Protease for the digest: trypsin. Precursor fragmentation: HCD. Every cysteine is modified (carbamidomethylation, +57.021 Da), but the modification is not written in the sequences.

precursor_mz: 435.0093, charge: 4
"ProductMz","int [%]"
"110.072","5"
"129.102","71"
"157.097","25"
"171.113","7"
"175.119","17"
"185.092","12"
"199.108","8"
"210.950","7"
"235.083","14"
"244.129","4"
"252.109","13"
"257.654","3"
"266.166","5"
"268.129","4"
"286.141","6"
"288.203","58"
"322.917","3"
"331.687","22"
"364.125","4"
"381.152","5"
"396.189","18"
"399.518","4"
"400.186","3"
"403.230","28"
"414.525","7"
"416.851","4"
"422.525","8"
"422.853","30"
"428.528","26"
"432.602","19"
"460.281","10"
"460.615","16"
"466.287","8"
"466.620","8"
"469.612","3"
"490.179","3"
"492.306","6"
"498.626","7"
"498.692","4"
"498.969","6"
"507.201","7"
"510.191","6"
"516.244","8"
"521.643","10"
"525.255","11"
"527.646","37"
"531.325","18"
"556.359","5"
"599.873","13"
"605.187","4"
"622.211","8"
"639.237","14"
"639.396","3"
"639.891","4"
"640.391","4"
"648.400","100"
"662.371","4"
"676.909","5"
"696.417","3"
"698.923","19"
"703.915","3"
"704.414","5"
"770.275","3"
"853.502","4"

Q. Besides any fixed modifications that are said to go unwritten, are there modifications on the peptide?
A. No modifications to list.

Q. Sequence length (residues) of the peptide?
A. Residue count: 16.

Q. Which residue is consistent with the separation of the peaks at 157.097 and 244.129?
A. Subtraction gives 87.032, which matches the residue mass of serine (S) (87.032).

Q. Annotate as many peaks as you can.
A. 129.10 a2, 157.10 b2, 171.11 PT-CO internal, 175.12 y1, 185.09 SP internal, 199.11 PT internal, 244.13 b3, 268.13 SPT-H2O internal, 286.14 SPT internal, 432.60 y11+++, 466.29 y12+++, 466.62 y12+++ isotope, 492.31 y8++, 521.64 b15+++, 527.65 y14+++, 556.36 y9++, 599.87 y10++, 639.40 y11-H2O++, 639.89 y11-NH3++, 640.39 y11-NH3++ isotope, 648.40 y11++, 696.42 PVRSQK internal, 698.92 y12++, 853.50 y7-NH3

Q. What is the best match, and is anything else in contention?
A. GVSPTPSKIPVRSQKR - 0.99